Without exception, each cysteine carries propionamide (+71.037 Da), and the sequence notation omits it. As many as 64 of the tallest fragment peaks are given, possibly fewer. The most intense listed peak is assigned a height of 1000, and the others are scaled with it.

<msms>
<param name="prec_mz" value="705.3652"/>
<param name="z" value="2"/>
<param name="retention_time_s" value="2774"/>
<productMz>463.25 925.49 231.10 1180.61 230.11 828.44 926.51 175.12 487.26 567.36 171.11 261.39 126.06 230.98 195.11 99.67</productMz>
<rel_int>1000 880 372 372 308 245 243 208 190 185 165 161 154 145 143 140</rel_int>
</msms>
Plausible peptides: {"TQGPTPPIMPQSR": "90%"}
Mods: none | Bonds covered: 5 of 12 | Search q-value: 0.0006 | Organism: Bos taurus | Order not shown by the fragments: T1-Q2, G3-T5, P7-M9, P10-S12
Peak labels: y1 = 175.12 | y4 = 487.26 | y7 = 828.44 | y8 = 925.49 | y8++ = 463.25 | y11 = 1180.61 | b2 = 230.11 | int(PP) = 195.11

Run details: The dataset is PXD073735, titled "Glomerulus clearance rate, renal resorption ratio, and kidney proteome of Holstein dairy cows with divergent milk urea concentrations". Organism of origin: Bos taurus. Sample conditions: strain: German Holstein; material: kidney cortex and medulla; medium: total mixed ration, 15% crude protein. Protease: trypsin. The spectra were recorded on Q Exactive HF.